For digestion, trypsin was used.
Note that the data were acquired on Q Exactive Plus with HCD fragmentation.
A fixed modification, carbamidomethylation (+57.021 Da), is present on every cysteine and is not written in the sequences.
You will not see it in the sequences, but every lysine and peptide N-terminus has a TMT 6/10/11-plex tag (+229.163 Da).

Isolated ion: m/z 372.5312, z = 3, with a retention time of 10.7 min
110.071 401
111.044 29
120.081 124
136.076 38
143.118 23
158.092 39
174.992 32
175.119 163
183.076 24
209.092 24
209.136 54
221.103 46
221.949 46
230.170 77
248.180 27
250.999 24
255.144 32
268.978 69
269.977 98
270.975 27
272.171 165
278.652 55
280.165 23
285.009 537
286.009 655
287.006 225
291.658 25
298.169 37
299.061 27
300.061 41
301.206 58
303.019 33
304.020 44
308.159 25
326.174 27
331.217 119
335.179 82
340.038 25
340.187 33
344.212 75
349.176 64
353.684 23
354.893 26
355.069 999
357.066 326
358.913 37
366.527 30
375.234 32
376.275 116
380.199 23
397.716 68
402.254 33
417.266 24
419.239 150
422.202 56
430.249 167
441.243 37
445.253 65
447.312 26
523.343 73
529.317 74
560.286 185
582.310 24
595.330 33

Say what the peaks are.
175.119 (y1+), 272.171 (y2+), 419.239 (y3+), 278.652 (y4++), 331.217 (b1+), 560.286 (b3+), 349.176 (b4++), 158.092 (y1-NH3+), 255.144 (y2-NH3+), 417.266 (a2+), 366.527 (precursor-H2O+++), 110.071 (immonium H), 120.081 (immonium F), 230.170 (tag ion)

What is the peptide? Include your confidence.
TNDHFPR, almost certain

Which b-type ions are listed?
b1, b3 and b4.

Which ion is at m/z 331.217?
m/z 331.217 = b1+; the first residue (T), charge 1+.

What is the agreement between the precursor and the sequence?
The mass error is -0.4 ppm, as the calculated m/z is 372.5314.